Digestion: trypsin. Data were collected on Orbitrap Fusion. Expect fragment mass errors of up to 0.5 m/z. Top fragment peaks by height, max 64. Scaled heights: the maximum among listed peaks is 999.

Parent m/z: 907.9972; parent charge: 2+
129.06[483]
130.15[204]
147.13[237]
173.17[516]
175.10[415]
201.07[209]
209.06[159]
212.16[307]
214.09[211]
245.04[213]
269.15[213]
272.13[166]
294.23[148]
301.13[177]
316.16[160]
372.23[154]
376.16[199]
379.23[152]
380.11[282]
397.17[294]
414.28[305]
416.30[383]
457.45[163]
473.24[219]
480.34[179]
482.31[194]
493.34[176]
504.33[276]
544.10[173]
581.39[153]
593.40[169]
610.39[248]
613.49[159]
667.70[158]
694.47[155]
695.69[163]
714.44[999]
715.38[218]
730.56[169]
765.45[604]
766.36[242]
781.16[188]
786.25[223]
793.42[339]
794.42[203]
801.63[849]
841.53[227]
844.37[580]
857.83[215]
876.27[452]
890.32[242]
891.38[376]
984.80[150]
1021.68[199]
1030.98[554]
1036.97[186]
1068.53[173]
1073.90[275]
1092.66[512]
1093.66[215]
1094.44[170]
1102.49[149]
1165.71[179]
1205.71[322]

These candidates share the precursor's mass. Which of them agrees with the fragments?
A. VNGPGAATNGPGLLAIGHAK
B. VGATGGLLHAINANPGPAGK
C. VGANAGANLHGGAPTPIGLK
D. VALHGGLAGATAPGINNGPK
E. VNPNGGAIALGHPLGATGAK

Option E. For the b and y ions, the match counts are 4 for A, 4 for B, 2 for C, 4 for D and 14 for E.

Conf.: high
Assignments:
714.44 y8
801.63 y18++
1092.66 y12
129.06 y1-H2O
1205.71 y13
397.17 a4
504.33 y6
610.39 b7
147.13 y1
715.38 y8 13C
1093.66 y12 13C
214.09 b2
794.42 b9
376.16 y4
1021.68 y11
482.31 b5
667.70 y15++
294.23 b3-NH3